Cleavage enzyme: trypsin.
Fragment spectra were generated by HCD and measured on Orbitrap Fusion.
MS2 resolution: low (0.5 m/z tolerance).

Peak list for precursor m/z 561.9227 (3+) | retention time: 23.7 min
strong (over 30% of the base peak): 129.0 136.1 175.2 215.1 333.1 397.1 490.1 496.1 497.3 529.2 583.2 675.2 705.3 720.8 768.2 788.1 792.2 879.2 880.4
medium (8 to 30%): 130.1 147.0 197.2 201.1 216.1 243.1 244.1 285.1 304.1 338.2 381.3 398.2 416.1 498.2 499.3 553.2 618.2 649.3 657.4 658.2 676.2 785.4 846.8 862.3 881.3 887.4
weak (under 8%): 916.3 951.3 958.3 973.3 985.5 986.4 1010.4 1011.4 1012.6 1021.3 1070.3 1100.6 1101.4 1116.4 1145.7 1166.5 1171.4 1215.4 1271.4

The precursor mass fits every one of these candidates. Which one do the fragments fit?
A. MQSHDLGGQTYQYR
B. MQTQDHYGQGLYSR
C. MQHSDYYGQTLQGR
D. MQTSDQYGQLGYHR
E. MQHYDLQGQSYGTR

E. Matched b and y ions by option: 3 for A, 1 for B, 4 for C, 3 for D and 14 for E.

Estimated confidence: 99%
Ion assignments: y1 175.2 | y3 333.1 | y4 496.1 | y5 583.2 | y7 768.2 | b3 397.1 | b5 675.2 | b5²⁺ 338.2 | b6 788.1 | b7 916.3 | b8 973.3 | b9 1101.4 | b12²⁺ 705.3 | b2-NH3 243.1 | b10-NH3 1171.4 | Y immonium 136.1